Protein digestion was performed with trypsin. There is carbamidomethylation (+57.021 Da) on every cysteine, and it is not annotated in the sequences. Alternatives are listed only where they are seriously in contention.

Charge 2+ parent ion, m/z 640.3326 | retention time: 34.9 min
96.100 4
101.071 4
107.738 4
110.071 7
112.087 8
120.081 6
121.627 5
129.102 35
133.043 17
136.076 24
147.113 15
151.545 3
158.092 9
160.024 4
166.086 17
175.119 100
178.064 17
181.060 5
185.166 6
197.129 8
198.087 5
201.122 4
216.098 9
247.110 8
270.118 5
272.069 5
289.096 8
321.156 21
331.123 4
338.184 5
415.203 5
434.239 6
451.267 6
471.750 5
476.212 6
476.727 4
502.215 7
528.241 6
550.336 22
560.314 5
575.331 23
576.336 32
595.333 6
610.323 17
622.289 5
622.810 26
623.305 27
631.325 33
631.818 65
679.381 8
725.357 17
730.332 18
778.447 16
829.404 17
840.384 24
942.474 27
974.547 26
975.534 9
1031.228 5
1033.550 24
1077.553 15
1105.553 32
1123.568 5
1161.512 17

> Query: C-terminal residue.
R (arginine).

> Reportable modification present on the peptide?
None.

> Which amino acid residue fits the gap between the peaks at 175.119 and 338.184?
The match is tyrosine (Y): gap 163.065, residue mass 163.063.

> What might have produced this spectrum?
CQGRVEVLYR (prob. 0.99)

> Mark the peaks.
- y1, 175.119
- parent-NH3++, 631.818
- parent-H2O++, 631.325
- b9, 1105.553
- b8, 942.474
- y8-NH3, 974.547
- imm(Y), 136.076
- y4, 550.336
- y2-NH3, 321.156
- b6, 730.332
- b7, 829.404
- a1, 133.043
- y6, 778.447
- a9, 1077.553
- y1-NH3, 158.092
- y5, 679.381
- imm(R-NH3), 112.087
- b2, 289.096
- b4, 502.215
- y3-NH3, 434.239
- y3, 451.267
- b7++, 415.203
- y2, 338.184
- b2-NH3, 272.069
- y9++, 560.314
- b8++, 471.750
- imm(Q), 101.071

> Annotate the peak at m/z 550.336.
The ion y4 accounts for m/z 550.336: the last 4 residues (VLYR), charge 1+.

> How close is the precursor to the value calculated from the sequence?
The deviation from the calculated m/z of 640.3324 is +0.3 ppm.